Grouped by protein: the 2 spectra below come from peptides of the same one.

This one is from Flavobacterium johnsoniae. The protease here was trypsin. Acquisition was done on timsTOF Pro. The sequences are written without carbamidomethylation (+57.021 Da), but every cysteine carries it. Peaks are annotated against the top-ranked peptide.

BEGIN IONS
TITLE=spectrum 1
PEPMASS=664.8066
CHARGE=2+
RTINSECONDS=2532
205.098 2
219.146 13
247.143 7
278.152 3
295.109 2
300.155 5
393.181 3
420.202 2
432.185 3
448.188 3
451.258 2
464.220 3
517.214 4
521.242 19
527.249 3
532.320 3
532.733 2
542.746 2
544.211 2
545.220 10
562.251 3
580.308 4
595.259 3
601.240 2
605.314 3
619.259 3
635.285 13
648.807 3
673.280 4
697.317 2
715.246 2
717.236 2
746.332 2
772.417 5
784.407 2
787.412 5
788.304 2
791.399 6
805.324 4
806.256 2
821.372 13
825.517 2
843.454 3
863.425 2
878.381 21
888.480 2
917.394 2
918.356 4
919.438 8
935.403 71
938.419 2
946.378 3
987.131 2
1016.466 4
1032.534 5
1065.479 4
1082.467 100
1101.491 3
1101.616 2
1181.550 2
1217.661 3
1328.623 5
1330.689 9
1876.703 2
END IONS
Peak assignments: 278.15 -> y2 +MK, 393.18 -> y3 +D, 464.22 -> y4 +A, 521.24 -> y5 +G, 635.29 -> y6 +N, 821.37 -> y7 +W, 878.38 -> y8 +G, 935.40 -> y9 +G, 1082.47 -> y10 +F, 1181.55 -> y11 +V, 247.14 -> b2 +FV, 917.39 -> y9-H2O, 532.73 -> y10-H2O(2+), 219.15 -> a2, 205.10 -> internal-FG
Peptide: FVFGGWNGADMK
Probability correct: 0.99
Next best: none

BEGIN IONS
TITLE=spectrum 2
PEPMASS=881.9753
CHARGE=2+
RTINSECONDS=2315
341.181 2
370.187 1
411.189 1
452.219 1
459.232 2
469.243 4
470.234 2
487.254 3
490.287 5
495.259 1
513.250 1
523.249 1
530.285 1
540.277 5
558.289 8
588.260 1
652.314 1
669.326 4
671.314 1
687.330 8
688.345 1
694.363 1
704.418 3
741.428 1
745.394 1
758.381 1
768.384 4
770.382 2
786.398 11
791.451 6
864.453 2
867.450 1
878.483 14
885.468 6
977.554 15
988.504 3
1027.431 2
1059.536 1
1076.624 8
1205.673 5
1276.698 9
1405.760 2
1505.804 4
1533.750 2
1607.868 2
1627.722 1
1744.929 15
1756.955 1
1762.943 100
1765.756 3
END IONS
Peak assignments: 490.29 -> y4, 704.42 -> y6 +TL, 791.45 -> y7 +S, 878.48 -> y8 +S, 977.55 -> y9 +V, 1076.62 -> y10 +V, 1205.67 -> y11 +E, 1276.70 -> y12 +A, 1505.80 -> y14 +TQ, 487.25 -> b5, 558.29 -> b6 +A, 687.33 -> b7 +E, 786.40 -> b8 +V, 885.47 -> b9 +V, 1059.54 -> b11 +SS, 694.36 -> y13-NH3(2+), 341.18 -> b4-H2O, 469.24 -> b5-H2O, 540.28 -> b6-H2O, 669.33 -> b7-H2O, 768.38 -> b8-H2O, 867.45 -> b9-H2O, 1762.94 -> prec
Peptide: VGTTQAEVVSSTLTEIK
Probability correct: 0.99
Next best: none

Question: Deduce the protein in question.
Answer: IPT/TIG domain-containing protein (SAMN05444388_102527, A0A1M5JIB8).

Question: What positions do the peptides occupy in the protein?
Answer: VGTTQAEVVSSTLTEIK (162-178), FVFGGWNGADMK (246-257).

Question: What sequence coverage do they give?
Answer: The peptides cover 29 of the 345 residues, i.e. 8%.